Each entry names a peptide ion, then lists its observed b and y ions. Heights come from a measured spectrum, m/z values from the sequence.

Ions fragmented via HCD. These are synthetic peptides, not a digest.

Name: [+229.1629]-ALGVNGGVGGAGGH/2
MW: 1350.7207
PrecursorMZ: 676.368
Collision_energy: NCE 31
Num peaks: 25
156.077 999 y1
213.098 370 y2
270.120 480 y3
301.207 170 b1
341.157 190 y4
398.178 200 y5
414.291 170 b2
455.200 450 y6
471.313 130 b3
554.268 80 y7
570.381 170 b4
611.290 50 y8
684.424 190 b5
741.446 90 b6
782.354 70 y10
798.467 350 b7
881.422 20 y11
897.536 320 b8
938.444 50 y12
954.557 150 b9
1011.578 180 b10
1051.528 50 y13
1082.616 210 b11
1139.637 150 b12
1196.658 350 b13

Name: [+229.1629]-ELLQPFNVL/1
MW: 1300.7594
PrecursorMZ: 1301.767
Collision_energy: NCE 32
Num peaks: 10
359.213 210 b1
472.297 370 b2
585.381 609 b3
589.334 70 y5
713.440 999 b4
717.393 10 y6
810.492 30 b5
957.561 70 b6
1071.604 130 b7
1170.672 70 b8

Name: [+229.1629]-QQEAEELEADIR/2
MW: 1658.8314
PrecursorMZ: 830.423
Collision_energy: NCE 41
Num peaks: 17
175.119 360 y1
288.203 999 y2
358.229 190 b1
403.230 20 y3
474.267 40 y4
486.287 100 b2
603.310 10 y5
615.330 150 b3
686.367 100 b4
716.394 30 y6
815.410 120 b5
845.436 20 y7
944.452 160 b6
1045.516 30 y9
1057.536 30 b7
1186.579 20 b8
1372.643 20 b10

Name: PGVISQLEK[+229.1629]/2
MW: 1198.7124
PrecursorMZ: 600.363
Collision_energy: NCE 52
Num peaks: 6
155.081 999 b2
254.150 240 b3
376.276 140 y1
505.318 80 y2
618.402 30 y3
833.493 10 y5

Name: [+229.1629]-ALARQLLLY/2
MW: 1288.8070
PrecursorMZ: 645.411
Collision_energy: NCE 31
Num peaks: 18
182.081 80 y1
295.165 150 y2
301.207 110 b1
321.218 110 b4++
385.248 80 b5++
414.291 60 b2
441.790 210 b6++
485.328 60 b3
498.332 779 b7++
554.874 999 b8++
641.430 80 b4
769.488 20 b5
805.493 40 y6
876.530 90 y7
882.572 50 b6
989.614 170 y8
995.656 180 b7
1108.740 60 b8

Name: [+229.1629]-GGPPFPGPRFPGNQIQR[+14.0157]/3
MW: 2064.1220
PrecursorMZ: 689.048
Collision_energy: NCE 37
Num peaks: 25
189.135 979 y1
287.192 170 b1
317.193 70 y2
344.213 829 b2
413.730 60 y7++
430.277 60 y3
441.266 260 b3
546.811 200 b9++
558.336 60 y4
613.841 50 y10++
620.345 80 b10++
672.379 40 y5
685.387 999 b5
690.878 140 y12++
697.383 50 b12++
729.400 110 y6
754.404 260 b13++
812.939 60 y14++
818.433 529 b14++
826.453 559 y7
839.461 150 b7
861.465 230 y15++
874.975 190 b15++
939.005 110 b16++
973.521 160 y8

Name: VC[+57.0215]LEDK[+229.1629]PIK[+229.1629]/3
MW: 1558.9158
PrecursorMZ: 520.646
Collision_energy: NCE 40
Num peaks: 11
260.106 430 b2
293.710 60 y3++
373.190 30 b3
376.276 629 y1
472.339 989 y4++
489.360 200 y2
529.852 270 y5++
586.413 999 y3
594.374 509 y6++
650.916 559 y7++
730.931 140 y8++

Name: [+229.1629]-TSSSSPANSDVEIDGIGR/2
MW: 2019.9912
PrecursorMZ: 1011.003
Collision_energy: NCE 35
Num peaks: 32
175.119 90 y1
232.140 40 y2
331.218 130 b1
345.224 20 y3
402.246 999 y4
418.250 90 b2
505.282 90 b3
517.273 50 y5
592.314 140 b4
630.357 120 y6
679.346 290 b5
759.400 40 y7
847.436 80 b7
858.468 310 y8
961.479 70 b8
973.495 30 y9
1048.511 30 b9
1060.527 60 y10
1163.538 220 b10
1174.570 40 y11
1245.607 40 y12
1262.606 40 b11
1342.660 200 y13
1391.649 100 b12
1429.692 70 y14
1504.733 30 b13
1516.724 60 y15
1603.756 50 y16
1619.760 140 b14
1676.781 20 b15
1690.788 70 y17
1846.887 40 b17

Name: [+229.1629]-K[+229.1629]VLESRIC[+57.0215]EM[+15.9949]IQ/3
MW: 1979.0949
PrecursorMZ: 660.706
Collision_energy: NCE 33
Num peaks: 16
147.076 999 y1
260.160 240 y2
294.218 170 b1++
343.752 210 b2++
400.294 180 b3++
464.815 200 b4++
586.382 100 b6++
642.924 40 b7++
722.939 80 b8++
787.460 400 b9++
860.978 539 b10++
917.520 200 b11++
928.623 30 b4
1052.486 40 y8
1181.529 40 y9
1294.613 30 y10

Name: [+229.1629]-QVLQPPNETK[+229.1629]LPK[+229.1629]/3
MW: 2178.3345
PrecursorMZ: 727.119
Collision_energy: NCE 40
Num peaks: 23
358.229 529 b1
376.276 230 y1
457.297 480 b2
472.339 50 y4++
473.328 999 y2
522.863 80 y5++
570.381 460 b3
586.413 120 y3
644.405 30 y7++
692.932 160 y8++
698.440 549 b4
741.458 460 y9++
795.493 20 b5
797.472 90 b10++
854.014 20 b11++
911.564 10 y12++
943.670 40 y4
1044.718 40 y5
1173.761 30 y6
1236.679 20 b9
1287.804 20 y7
1384.856 40 y8
1481.909 70 y9

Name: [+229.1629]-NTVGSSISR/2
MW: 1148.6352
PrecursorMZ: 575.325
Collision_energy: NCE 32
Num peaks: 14
175.119 999 y1
262.151 80 y2
344.213 340 b1
445.261 280 b2
544.329 310 b3
549.299 90 y5
601.351 180 b4
606.321 320 y6
688.383 310 b5
705.389 330 y7
775.415 979 b6
806.437 500 y8
888.499 450 b7
975.531 559 b8

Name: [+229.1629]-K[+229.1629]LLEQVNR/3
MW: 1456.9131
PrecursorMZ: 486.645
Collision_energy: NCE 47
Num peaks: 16
175.119 999 y1
289.162 150 y2
294.218 519 b1++
350.760 529 b2++
388.230 150 y3
407.302 669 b3++
471.823 879 b4++
516.289 330 y4
535.852 280 b5++
587.428 100 b1
645.331 250 y5
700.512 40 b2
758.416 180 y6
813.596 50 b3
871.500 180 y7
942.639 50 b4